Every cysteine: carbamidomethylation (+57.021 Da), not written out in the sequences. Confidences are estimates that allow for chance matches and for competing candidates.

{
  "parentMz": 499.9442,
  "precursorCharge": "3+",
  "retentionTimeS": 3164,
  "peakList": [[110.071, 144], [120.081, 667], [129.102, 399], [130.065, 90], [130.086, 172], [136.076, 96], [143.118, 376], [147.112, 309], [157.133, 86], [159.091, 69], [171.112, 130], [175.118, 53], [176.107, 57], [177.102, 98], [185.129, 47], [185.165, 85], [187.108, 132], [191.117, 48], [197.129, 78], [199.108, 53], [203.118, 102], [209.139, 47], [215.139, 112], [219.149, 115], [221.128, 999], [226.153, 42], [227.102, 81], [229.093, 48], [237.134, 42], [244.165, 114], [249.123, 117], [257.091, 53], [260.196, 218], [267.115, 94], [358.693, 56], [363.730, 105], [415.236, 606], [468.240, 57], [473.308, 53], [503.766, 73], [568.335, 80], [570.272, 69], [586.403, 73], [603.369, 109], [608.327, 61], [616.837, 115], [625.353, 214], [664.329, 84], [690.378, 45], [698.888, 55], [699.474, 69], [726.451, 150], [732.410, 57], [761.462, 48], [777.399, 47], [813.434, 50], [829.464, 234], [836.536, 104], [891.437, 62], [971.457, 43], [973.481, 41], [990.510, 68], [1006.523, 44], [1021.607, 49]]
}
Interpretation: TFNNGQHLLNVLK [secure, 99%]
Elemental formula: C67H108N20O19 | Calculated mass: 1496.8100 Da | Protein's organism: Nasonia vitripennis | Neutral mass: 1496.811 Da
Fragment matches: 221.128 = a(2) | 120.081 = imm F | 129.102 = y(1)-H2O | 147.112 = y(1) | 260.196 = y(2) | 625.353 = y(11) 2+ | 130.086 = y(1)-NH3 | 110.071 = imm H | 249.123 = b(2) | 616.837 = y(11)-NH3 2+ | 836.536 = y(7) | 568.335 = y(10) 2+ | 699.474 = y(6) | 698.888 = y(12) 2+ | 473.308 = y(4) | 1021.607 = y(9) | 229.093 = internal NN | 690.378 = y(12)-NH3 2+

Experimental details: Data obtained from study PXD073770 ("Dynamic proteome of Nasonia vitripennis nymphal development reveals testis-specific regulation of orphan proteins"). Sample from Nasonia vitripennis. Cleavage enzyme: trypsin. Instrument: Q Exactive HF.